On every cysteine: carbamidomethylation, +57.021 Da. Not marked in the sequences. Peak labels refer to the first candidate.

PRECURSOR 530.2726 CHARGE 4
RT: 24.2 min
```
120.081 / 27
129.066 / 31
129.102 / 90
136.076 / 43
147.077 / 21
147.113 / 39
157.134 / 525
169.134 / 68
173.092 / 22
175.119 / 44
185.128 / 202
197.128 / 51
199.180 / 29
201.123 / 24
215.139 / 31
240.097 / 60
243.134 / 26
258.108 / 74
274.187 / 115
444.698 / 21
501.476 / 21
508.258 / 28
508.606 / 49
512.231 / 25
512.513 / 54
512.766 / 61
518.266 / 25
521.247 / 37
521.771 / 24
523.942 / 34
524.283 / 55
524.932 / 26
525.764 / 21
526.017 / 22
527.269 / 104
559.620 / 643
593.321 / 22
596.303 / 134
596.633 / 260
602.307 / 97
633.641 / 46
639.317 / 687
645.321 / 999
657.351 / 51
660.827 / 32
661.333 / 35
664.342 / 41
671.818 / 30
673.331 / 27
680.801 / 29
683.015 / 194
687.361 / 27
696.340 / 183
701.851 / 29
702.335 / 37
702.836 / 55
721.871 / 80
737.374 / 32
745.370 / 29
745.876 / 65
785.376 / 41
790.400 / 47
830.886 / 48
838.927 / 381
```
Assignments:
m/z 645.321: y16^3+
m/z 559.620: y14^3+
m/z 157.134: a2
m/z 838.927: y14^2+
m/z 185.128: b2
m/z 683.015: y17^3+
m/z 274.187: y2
m/z 527.269: y13^3+
m/z 602.307: y15^3+
m/z 721.871: y12^2+
m/z 258.108: int(EQ)
m/z 512.766: y17^4+ isotope
m/z 240.097: int(EQ-H2O)
m/z 512.513: y17^4+
m/z 657.351: y11^2+
m/z 790.400: y13^2+
m/z 175.119: y1
m/z 215.139: int(LE-CO)
m/z 243.134: int(LE)
m/z 593.321: y10^2+
m/z 526.017: precursor-NH3^4+
Sequence: ALEQPHEQQAQRELGEVR
Match probability: 99%
Mods: none
Formula: C88H144N30O31
Explained intensity: 59%
Bond coverage: 10 of 17
Residues whose order the peaks leave open: Q9-E16

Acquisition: Conditions of this sample: run type: standard. The spectra were recorded with HCD fragmentation. These are synthetic peptides, not a digest.